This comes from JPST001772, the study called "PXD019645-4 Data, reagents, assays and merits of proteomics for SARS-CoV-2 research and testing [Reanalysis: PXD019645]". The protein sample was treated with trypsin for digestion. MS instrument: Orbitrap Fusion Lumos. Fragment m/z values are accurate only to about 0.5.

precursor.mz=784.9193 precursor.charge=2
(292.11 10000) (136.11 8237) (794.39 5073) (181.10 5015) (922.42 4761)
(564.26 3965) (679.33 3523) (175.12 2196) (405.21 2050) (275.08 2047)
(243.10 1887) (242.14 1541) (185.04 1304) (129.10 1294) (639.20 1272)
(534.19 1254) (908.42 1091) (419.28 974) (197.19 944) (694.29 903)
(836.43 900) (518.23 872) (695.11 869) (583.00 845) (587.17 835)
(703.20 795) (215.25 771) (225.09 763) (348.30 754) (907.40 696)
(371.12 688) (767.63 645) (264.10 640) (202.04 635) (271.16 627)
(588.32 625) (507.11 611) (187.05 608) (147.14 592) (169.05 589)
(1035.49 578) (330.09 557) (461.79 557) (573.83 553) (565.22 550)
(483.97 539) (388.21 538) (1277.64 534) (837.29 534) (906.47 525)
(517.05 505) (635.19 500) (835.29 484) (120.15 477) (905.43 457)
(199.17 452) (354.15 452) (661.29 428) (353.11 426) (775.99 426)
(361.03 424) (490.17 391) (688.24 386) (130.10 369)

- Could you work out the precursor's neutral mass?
  1567.824 Da = 2 × (m/z − 1.00728).

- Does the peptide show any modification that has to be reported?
  The answer is no.

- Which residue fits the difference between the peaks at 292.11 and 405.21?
  The gap amounts to 113.10; the matching residue is leucine or isoleucine (L/I) at residue mass 113.08.

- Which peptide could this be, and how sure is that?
  YQLELKDDYIIR [0.99]

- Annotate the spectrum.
  - 175.12: y1+
- 264.10: a2+
- 271.16: y2-NH3+
- 275.08: b2-NH3+
- 292.11: b2+
- 388.21: b3-NH3+
- 405.21: b3+
- 461.79: y7++
- 518.23: y8++
- 534.19: b4+
- 564.26: y4+
- 565.22: y4+ iso1
- 573.83: y9-H2O++
- 583.00: y9++
- 639.20: y10++
- 661.29: y5-H2O+
- 679.33: y5+
- 694.29: y11-H2O++
- 775.99: precursor-H2O++
- 794.39: y6+
- 905.43: y7-NH3+
- 922.42: y7+
- 1035.49: y8+
- 1277.64: y10+